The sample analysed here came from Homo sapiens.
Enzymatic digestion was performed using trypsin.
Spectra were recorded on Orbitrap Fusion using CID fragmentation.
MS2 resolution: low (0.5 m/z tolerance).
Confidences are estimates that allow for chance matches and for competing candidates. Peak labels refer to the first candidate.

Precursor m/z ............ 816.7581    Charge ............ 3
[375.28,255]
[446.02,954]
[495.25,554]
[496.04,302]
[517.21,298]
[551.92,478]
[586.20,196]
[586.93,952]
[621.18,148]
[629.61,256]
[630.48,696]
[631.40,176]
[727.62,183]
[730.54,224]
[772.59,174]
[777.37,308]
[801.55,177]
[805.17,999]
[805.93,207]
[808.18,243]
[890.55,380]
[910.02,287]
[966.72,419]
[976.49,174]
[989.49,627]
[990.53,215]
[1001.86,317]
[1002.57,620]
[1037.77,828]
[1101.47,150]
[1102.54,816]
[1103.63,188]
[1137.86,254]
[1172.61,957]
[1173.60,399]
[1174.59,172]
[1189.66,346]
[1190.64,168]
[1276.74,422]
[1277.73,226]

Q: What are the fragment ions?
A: 375.28 y3, 517.21 y5, 976.49 y9, 1172.61 y11, 586.93 y11^2, 730.54 y14^2, 890.55 b5, 989.49 b6, 1189.66 b8, 1276.74 b9, 772.59 b12^2, 910.02 b14^2, 966.72 b15^2, 1001.86 b16^2, 1037.77 b17^2, 1137.86 b19^2, 446.02 y4 or b5^2, 630.48 y6 or y12^2, 777.37 y7 or b4, 1102.54 b7 or b18^2, 990.53 b6 M+1, 1173.60 y11 M+1, 1190.64 b8 M+1, 1277.73 b9 M+1

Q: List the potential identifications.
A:
- (tmt)-C(cam)LC(cam)NLVLSSPVAQM(ox)LAAEAR (very strong, 99%)

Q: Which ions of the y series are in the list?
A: y3, y5, y9, y11 and y14.